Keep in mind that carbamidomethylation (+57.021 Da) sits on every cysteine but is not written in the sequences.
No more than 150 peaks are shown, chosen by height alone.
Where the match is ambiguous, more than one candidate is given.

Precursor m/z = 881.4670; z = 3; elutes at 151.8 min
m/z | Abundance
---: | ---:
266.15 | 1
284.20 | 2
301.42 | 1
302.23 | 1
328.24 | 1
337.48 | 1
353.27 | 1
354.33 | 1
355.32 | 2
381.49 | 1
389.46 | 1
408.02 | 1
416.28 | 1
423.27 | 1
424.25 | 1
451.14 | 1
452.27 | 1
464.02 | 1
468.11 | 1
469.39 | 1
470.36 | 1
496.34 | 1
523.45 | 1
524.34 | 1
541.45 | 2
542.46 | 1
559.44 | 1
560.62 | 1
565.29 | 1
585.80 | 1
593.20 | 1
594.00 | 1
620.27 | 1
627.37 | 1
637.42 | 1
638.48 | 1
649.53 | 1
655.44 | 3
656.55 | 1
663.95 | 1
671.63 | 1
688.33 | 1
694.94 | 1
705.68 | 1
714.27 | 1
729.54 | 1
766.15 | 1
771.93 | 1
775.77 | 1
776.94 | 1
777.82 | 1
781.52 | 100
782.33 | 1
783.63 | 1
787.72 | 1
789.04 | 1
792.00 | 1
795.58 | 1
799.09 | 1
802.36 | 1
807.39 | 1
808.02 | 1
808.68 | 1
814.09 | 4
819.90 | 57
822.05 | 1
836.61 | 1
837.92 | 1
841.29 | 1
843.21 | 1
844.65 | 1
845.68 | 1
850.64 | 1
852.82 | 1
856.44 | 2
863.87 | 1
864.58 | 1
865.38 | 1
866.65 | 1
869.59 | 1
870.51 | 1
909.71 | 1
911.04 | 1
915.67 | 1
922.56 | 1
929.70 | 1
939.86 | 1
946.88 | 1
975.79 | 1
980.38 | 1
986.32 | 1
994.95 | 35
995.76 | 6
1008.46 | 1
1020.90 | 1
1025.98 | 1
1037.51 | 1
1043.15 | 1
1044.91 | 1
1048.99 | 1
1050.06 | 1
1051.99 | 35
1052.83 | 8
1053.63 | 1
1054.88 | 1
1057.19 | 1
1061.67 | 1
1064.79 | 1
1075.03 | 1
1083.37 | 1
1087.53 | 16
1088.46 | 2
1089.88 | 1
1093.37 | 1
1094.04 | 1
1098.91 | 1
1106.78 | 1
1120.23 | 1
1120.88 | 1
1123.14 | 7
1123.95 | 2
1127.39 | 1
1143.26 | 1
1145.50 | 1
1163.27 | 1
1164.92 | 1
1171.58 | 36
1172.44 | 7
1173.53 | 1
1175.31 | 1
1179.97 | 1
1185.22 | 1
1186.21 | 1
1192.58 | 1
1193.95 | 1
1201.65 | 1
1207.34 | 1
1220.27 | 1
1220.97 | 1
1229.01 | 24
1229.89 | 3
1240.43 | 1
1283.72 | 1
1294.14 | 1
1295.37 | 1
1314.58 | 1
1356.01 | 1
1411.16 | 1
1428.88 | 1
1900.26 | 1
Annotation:
- b_7, 655.44
- b_7+i, 656.55
- y_23^3, 781.52
- y_24-17^3, 814.09
- y_24^3, 819.90
- y_19^2, 994.95
- y_20^2, 1051.99
- y_21^2, 1087.53
- y_23^2, 1171.58
- y_24^2, 1229.01
Call: SVDPAANPYMALAAILEAGLDGIKNK
Confidence: low, 60%
Neutral mass: 2641.379 Da

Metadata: The material is from Staphylococcus aureus subsp. aureus str. Newman. The sample: strain: Newman; material: cells; medium: chemically defined medium without methionine; treatment: methionine addition after methionine deprivation; dose: 10 mM methionine; time: 60 min after methionine addition; method: Orbitrap Elite, label-free. Protein cleavage by trypsin. Fragmentation method: CID. Expect fragment mass errors of up to 0.5 m/z.